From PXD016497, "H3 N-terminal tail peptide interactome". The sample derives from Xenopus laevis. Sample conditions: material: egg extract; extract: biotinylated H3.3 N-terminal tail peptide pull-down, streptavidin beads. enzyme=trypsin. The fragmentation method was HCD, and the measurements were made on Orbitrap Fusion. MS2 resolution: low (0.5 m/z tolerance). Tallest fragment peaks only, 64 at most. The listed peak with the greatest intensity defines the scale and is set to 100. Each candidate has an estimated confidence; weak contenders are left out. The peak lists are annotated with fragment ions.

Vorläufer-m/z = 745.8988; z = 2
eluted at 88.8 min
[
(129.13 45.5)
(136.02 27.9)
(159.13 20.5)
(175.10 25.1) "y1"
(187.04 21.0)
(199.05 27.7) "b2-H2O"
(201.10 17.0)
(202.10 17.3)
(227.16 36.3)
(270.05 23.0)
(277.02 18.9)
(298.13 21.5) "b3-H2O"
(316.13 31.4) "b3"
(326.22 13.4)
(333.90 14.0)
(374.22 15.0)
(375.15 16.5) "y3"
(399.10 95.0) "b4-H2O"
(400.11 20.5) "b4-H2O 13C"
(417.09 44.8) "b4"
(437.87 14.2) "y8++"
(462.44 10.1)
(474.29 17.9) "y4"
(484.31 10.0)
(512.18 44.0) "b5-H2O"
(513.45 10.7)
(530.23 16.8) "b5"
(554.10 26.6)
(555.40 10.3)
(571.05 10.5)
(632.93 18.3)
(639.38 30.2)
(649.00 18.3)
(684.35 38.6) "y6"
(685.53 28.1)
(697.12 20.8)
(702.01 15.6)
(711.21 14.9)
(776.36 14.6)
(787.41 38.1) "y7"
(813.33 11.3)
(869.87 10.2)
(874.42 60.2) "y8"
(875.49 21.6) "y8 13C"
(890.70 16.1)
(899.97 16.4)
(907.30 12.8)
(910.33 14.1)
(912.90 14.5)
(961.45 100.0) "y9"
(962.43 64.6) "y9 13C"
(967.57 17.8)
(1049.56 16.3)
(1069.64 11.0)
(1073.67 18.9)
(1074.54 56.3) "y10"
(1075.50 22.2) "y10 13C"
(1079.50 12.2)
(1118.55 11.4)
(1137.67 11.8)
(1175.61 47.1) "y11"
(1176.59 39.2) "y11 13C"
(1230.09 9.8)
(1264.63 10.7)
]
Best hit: [Acetyl]-SSVTLSSCPIVTVR
Estimated confidence: 99%
Elemental formula: C63H111N17O22S | Matched intensity: 54% | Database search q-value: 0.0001 | Protein: MGC132396 protein (tbcb.S, Q3KPK1) | Observed mass: 1489.783 Da | Order taken from the database: S1-V3, P9-I10, T12-V13